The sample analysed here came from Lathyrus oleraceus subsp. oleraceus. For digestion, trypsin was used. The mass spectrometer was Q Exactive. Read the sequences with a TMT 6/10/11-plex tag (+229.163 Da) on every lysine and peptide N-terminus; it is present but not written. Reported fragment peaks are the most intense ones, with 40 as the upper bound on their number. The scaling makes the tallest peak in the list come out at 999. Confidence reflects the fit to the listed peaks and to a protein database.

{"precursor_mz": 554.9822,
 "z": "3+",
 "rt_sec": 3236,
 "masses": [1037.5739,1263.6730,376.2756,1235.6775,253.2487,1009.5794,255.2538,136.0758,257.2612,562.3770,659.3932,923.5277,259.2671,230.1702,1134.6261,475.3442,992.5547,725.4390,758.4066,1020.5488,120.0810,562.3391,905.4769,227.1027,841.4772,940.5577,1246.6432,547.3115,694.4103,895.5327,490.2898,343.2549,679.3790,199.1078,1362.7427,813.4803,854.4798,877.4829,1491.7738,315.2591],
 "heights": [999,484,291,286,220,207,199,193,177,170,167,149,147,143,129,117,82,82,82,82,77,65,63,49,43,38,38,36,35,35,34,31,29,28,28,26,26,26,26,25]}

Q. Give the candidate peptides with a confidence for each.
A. IM[+15.9949]GPNFVPGEK
Confidence: near certain, 99%

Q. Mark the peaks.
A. 376.28 -> y1 | 659.39 -> y4 | 230.17 -> intact tag | 758.41 -> b5 | 120.08 -> imm F | 562.34 -> y3 | 905.48 -> b6 | 841.48 -> b6-CH4SO | 547.31 -> b3 | 694.41 -> b5-CH4SO | 490.29 -> b2 | 343.25 -> b1 | 877.48 -> a6 | 315.26 -> a1

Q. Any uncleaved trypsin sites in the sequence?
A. None were missed.

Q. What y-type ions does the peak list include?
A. y1, y3 and y4.

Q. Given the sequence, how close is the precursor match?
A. We calculate m/z 554.9812, so the error is +1.9 ppm.

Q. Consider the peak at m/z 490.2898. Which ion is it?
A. At m/z 490.2898: b2, corresponding to the first 2 residues (IM), charge 1+.